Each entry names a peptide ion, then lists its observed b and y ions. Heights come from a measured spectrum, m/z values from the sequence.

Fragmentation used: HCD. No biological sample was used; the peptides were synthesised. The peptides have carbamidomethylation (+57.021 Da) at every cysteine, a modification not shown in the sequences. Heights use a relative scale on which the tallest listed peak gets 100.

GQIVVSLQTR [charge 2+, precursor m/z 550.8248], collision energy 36
175.119 <26> = y1
186.087 <100> = b2
276.167 <5> = y2
299.171 <34> = b3
398.240 <6> = b4
404.225 <9> = y3
517.309 <22> = y4
604.341 <55> = y5
703.410 <66> = y6
802.478 <64> = y7
915.562 <40> = y8

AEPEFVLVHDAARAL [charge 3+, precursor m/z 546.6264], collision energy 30
132.102 <10> = y1
201.087 <54> = b2
203.139 <1> = y2
298.140 <1> = b3
359.240 <3> = y3
377.204 <48> = y7^2+
426.738 <16> = y8^2+
430.277 <6> = y4
483.280 <29> = y9^2+
501.314 <26> = y5
532.814 <27> = y10^2+
606.348 <93> = y11^2+
616.341 <46> = y6
640.320 <1> = b12^2+
670.870 <51> = y12^2+
719.396 <100> = y13^2+
753.400 <57> = y7
852.469 <29> = y8
965.553 <22> = y9
1064.621 <6> = y10
1211.690 <5> = y11
1340.732 <1> = y12

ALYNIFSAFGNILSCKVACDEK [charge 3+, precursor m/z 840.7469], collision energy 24
147.113 <1> = y1
185.128 <11> = b2
276.155 <5> = y2
348.192 <7> = b3
462.235 <18> = b4
548.742 <3> = y9^2+
551.213 <1> = y4
575.319 <17> = b5
605.284 <1> = y10^2+
622.250 <3> = y5
718.847 <2> = y12^2+
721.319 <1> = y6
722.387 <4> = b6
747.358 <10> = y13^2+
809.419 <2> = b7
820.892 <16> = y14^2+
849.413 <1> = y7
856.411 <16> = y15^2+
880.456 <1> = b8
899.927 <41> = y16^2+
973.461 <100> = y17^2+
1009.444 <1> = y8
1027.525 <1> = b9
1030.003 <17> = y18^2+
1087.024 <21> = y19^2+
1096.476 <3> = y9
1168.556 <13> = y20^2+
1209.560 <3> = y10
1322.644 <1> = y11
1493.709 <1> = y13

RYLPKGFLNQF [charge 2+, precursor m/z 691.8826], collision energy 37
166.086 <43> = y1
294.145 <8> = y2
320.172 <18> = b2
329.705 <6> = b5^2+
358.216 <7> = b6^2+
431.750 <17> = b7^2+
433.256 <100> = b3
488.292 <7> = b8^2+
530.309 <13> = b4
545.314 <18> = b9^2+
658.404 <32> = b5
715.425 <21> = b6
862.493 <26> = b7
950.509 <10> = y8
975.577 <15> = b8
1089.620 <25> = b9

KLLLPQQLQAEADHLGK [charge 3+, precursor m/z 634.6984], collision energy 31
147.113 <54> = y1
159.113 <10> = y3^2+
204.134 <20> = y2
317.218 <11> = y3
347.237 <17> = b6^2+
355.270 <23> = b3
411.266 <27> = b7^2+
420.714 <9> = y8^2+
454.277 <23> = y4
468.354 <100> = b4
541.285 <15> = y10^2+
569.304 <16> = y5
605.315 <11> = y11^2+
640.341 <30> = y6
693.466 <28> = b6
717.870 <99> = y13^2+
769.384 <42> = y7
774.412 <23> = y14^2+
793.438 <18> = b14^2+
821.524 <51> = b7
830.954 <9> = y15^2+
840.421 <97> = y8
934.608 <20> = b8
968.480 <49> = y9
1081.564 <21> = y10
1209.622 <12> = y11

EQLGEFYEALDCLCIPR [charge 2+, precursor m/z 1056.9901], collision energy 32
175.119 <14> = y1
258.108 <70> = b2
272.172 <100> = y2
371.193 <10> = b3
385.256 <24> = y3
428.214 <7> = b4
545.286 <27> = y4
557.257 <10> = b5
658.370 <12> = y5
704.325 <5> = b6
705.331 <2> = y11^2+
818.401 <75> = y6
867.388 <4> = b7
933.428 <65> = y7
996.431 <2> = b8
1046.512 <54> = y8
1067.468 <2> = b9
1117.549 <79> = y9
1180.552 <1> = b10
1246.592 <70> = y10
1295.579 <1> = b11
1409.655 <68> = y11
1556.724 <47> = y12
1685.766 <8> = y13
1742.788 <26> = y14
1855.872 <7> = y15

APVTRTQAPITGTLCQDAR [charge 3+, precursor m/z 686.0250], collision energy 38
169.097 <36> = b2
175.119 <26> = y1
246.156 <100> = y2
268.166 <6> = b3
325.140 <5> = y5^2+
361.183 <10> = y3
369.213 <12> = b4
377.714 <36> = b7^2+
381.682 <3> = y6^2+
413.233 <15> = b8^2+
432.206 <2> = y7^2+
461.759 <17> = b9^2+
489.242 <17> = y4
518.301 <3> = b10^2+
525.314 <7> = b5
626.362 <6> = b6
649.272 <60> = y5
754.421 <57> = b7
762.356 <30> = y6
825.458 <69> = b8
863.404 <19> = y7
894.955 <9> = y16^2+
920.425 <54> = y8
944.489 <13> = y17^2+
993.015 <3> = y18^2+
1021.473 <76> = y9
1035.595 <10> = b10
1134.557 <9> = y10
1136.642 <3> = b11
1231.610 <11> = y11

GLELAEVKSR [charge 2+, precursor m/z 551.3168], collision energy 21
171.113 <39> = b2
175.119 <8> = y1
262.151 <31> = y2
300.155 <55> = b3
345.201 <7> = y6^2+
390.246 <25> = y3
401.743 <52> = y7^2+
413.239 <29> = b4
466.264 <92> = y8^2+
484.277 <30> = b5
489.314 <44> = y4
613.319 <26> = b6
618.357 <68> = y5
689.394 <100> = y6
712.388 <21> = b7
802.478 <47> = y7
927.515 <3> = b9
931.521 <27> = y8

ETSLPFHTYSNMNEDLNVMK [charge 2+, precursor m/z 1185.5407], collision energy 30
147.113 <41> = y1
278.153 <100> = y2
318.130 <46> = b3
377.222 <53> = y3
431.214 <8> = b4
491.265 <40> = y4
604.349 <49> = y5
719.376 <15> = y6
812.394 <15> = b7
848.377 <58> = y14^2+
883.870 <8> = b15^2+
913.441 <24> = b8
970.438 <88> = y16^2+
1076.505 <25> = b9
1093.502 <11> = y9
1294.577 <36> = y11
1408.620 <10> = b12
1457.640 <31> = y12
1558.688 <31> = y13

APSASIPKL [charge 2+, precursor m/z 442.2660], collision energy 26
132.102 <13> = y1
169.097 <20> = b2
256.129 <8> = b3
260.197 <4> = y2
327.166 <4> = b4
357.250 <43> = y3
376.719 <3> = b8^2+
406.747 <100> = y8^2+
414.198 <2> = b5
470.334 <3> = y4
527.282 <5> = b6
557.366 <13> = y5
624.335 <1> = b7
628.403 <12> = y6
715.435 <49> = y7
812.488 <8> = y8